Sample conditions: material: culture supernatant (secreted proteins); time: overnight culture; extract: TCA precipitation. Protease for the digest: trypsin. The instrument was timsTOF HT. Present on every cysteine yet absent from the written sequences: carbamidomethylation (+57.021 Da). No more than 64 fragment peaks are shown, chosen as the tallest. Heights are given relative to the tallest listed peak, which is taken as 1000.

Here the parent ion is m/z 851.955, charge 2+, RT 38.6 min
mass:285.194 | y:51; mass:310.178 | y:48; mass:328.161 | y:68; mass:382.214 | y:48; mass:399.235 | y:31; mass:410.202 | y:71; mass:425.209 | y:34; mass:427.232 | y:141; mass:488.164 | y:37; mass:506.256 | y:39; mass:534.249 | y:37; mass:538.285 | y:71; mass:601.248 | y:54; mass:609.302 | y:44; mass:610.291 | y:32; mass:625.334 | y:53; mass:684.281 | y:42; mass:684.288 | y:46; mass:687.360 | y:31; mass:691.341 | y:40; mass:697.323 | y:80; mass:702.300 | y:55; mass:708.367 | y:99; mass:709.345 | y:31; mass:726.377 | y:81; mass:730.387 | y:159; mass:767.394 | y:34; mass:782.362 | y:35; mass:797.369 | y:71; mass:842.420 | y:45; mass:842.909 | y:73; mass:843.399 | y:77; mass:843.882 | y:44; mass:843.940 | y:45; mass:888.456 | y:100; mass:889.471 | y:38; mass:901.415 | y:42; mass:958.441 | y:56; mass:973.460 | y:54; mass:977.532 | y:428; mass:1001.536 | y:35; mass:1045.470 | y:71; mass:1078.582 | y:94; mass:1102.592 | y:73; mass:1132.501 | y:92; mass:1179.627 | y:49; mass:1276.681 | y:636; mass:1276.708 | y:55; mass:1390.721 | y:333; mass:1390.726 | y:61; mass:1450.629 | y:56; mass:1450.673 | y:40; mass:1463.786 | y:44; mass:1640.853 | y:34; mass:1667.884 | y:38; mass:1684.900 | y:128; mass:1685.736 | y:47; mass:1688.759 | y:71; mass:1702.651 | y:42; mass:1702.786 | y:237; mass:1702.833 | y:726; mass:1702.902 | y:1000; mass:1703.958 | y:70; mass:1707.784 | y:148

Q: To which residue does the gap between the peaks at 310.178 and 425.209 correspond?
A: Between the peaks lies a gap of 115.031, matching aspartate (D), for which the residue mass is 115.027.

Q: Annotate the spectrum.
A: 310.178 [y2]; 425.209 [y3]; 538.285 [y4]; 767.394 [y6]; 977.532 [y8]; 1078.582 [y9]; 1179.627 [y10]; 1276.681 [y11]; 1390.721 [y12]; 427.232 [b5]; 625.334 [b7]; 726.377 [b8]; 687.360 [y12-NH3²⁺]; 410.202 [b5-NH3]; 708.367 [b8-H2O]; 709.345 [b8-NH3]; 399.235 [a5]; 1702.902 [p]; 328.161 [internal GGVN]

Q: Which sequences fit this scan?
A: VGGVNPTTPIQTIDYK
Estimated confidence: firm, 99%